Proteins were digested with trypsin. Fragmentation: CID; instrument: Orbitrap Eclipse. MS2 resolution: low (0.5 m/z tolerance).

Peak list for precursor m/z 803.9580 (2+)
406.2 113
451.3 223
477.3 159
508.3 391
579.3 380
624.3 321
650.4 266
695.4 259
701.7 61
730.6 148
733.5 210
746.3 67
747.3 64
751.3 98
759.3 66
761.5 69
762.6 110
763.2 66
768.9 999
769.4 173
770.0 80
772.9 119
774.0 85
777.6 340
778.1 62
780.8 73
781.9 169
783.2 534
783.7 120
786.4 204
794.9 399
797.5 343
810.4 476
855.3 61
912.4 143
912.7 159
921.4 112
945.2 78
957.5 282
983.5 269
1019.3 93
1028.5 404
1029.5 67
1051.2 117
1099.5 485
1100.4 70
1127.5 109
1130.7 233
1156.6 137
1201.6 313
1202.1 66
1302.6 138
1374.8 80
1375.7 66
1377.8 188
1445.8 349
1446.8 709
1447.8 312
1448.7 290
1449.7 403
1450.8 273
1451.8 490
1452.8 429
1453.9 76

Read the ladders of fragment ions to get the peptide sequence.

From precursor m/z 803.9580 and charge 2+, the neutral mass comes to 1605.901 Da.

y ions read from the C-terminal end; the starting point is water plus a proton (19.018):
y1 451.3: +432.3 = K(+304.21)
y2 508.3: +57.0 = G
y3 579.3: +71.0 = A
y4 650.4: +71.1 = A
y5 797.5: +147.1 = F
y6 912.4: +114.9 = D
y7 983.5: +71.1 = A
y8 1130.7: +147.2 = F
y9 1201.6: +70.9 = A
From the end of the y ladder to the whole peptide (MH+): 405.3 = T with the terminal +304.21

b series from the N-terminal end, starting value H+ (1.007):
b1 406.2: +405.2 = T with the terminal +304.21
b2 477.3: +71.1 = A
b3 624.3: +147.0 = F
b4 695.4: +71.1 = A
b5 810.4: +115.0 = D
b6 957.5: +147.1 = F
b7 1028.5: +71.0 = A
b8 1099.5: +71.0 = A
b9 1156.6: +57.1 = G
What is left from the last b ion to MH+ less water: 432.3 = K(+304.21)

Match: [TMTpro]-TAFADFAAGK[TMTpro], calculated mass 1605.901 Da.

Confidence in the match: confident
Fragment assignments: 406.2 b1 | 451.3 y1 | 477.3 b2 | 508.3 y2 | 579.3 y3 | 624.3 b3 | 650.4 y4 | 695.4 b4 | 794.9 precursor-H2O++ | 797.5 y5 | 810.4 b5 | 912.4 y6 | 957.5 b6 | 983.5 y7 | 1028.5 b7 | 1029.5 b7 M+1 | 1099.5 b8 | 1100.4 b8 M+1 | 1130.7 y8 | 1156.6 b9 | 1201.6 y9